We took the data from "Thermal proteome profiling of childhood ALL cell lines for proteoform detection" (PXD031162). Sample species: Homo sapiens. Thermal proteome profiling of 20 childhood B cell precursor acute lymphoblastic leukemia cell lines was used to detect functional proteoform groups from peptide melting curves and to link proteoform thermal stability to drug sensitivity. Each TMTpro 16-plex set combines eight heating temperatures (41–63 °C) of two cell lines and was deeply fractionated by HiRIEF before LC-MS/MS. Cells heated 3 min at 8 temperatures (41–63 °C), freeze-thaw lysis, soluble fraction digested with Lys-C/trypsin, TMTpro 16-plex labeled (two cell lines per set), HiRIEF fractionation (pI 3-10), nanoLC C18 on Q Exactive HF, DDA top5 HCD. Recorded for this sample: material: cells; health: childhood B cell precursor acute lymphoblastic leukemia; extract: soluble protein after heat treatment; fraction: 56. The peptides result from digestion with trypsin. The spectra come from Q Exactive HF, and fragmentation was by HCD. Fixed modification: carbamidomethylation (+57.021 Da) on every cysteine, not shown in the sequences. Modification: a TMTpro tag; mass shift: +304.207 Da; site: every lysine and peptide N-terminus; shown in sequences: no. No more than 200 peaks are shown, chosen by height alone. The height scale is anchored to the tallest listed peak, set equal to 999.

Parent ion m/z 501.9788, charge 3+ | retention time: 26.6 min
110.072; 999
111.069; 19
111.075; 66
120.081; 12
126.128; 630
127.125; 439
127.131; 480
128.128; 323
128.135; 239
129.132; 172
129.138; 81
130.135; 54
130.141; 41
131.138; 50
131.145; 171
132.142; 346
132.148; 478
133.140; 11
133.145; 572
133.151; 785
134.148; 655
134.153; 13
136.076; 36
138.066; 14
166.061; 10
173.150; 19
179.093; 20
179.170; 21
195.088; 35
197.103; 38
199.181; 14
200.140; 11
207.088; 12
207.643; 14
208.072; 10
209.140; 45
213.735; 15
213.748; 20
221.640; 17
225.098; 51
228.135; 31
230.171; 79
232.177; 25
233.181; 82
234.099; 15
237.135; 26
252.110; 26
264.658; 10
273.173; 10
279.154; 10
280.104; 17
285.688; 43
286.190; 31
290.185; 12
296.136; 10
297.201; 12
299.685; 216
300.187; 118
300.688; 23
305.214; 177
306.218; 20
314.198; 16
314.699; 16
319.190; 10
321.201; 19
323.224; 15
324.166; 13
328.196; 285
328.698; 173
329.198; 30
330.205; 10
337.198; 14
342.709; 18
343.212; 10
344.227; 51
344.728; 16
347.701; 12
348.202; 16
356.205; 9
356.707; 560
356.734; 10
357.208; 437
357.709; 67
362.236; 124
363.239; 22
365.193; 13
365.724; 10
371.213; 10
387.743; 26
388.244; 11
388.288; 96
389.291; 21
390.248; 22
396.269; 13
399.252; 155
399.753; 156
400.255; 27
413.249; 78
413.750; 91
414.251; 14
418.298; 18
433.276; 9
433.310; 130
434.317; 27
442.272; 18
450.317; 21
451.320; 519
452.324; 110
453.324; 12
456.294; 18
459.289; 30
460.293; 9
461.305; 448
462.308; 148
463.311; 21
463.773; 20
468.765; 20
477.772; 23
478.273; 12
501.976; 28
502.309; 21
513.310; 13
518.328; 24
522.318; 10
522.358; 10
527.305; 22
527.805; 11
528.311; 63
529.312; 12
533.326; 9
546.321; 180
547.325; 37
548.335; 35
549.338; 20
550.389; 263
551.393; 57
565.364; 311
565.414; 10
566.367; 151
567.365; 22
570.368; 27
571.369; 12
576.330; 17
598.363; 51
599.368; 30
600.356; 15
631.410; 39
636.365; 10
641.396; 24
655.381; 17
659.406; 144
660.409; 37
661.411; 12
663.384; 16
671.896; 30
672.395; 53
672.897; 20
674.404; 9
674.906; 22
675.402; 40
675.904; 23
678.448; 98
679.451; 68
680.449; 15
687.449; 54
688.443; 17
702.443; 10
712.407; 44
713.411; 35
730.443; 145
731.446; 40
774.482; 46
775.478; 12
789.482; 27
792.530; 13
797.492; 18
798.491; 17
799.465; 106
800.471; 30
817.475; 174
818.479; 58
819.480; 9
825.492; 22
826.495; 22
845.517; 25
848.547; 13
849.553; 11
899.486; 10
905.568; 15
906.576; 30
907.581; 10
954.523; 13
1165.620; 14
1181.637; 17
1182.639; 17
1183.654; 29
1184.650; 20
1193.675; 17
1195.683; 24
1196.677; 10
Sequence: PGSLASHVK
Assignment confidence: 0.99
Calculated mass: 1502.9066 Da | Mass error: +5.3 ppm | Matched intensity: 61% | Cleavages seen: 7 of 8 | Organism: Homo sapiens | Measured neutral mass: 1502.915 Da | Order taken from the database: P1-G2
Peak annotations:
y1	451.32
y2	550.39
y3	687.45
y3++	344.23
y4	774.48
y4++	387.74
y5	845.52
b2	459.29
b3	546.32
b4	659.41
b5	730.44
b6	817.48
b7++	477.77
b8++	527.31
y1-H2O	433.31
b3-H2O	528.31
b4-H2O	641.40
b6-H2O	799.47
b7-H2O++	468.77
a3	518.33
a4	631.41
a5	702.44
a6	789.48
parent+++	501.98
int ASH	296.14
int SHV	324.17
H immonium	110.07
whole tag	305.21
reporter ion	126.13
reporter ion	127.13
reporter ion	127.13
reporter ion	128.13
reporter ion	128.14
reporter ion	129.13
reporter ion	129.14
reporter ion	130.14
reporter ion	130.14
reporter ion	131.14
reporter ion	131.15
reporter ion	132.14
reporter ion	132.15
reporter ion	133.14
reporter ion	133.15
reporter ion	133.15
reporter ion	134.15
reporter ion	134.15
H immonium M+1	111.08
whole tag M+1	306.22
y3++ M+1	344.73
y4++ M+1	388.24
y1-H2O M+1	434.32
y1 M+1	452.32
y1 M+2	453.32
b2 M+1	460.29
b7++ M+1	478.27
parent+++ M+1	502.31
b8++ M+1	527.81
b3-H2O M+1	529.31
b3 M+1	547.33
y2 M+1	551.39
b4 M+1	660.41
b4 M+2	661.41
b5 M+1	731.45
b6-H2O M+1	800.47
b6 M+1	818.48
b6 M+2	819.48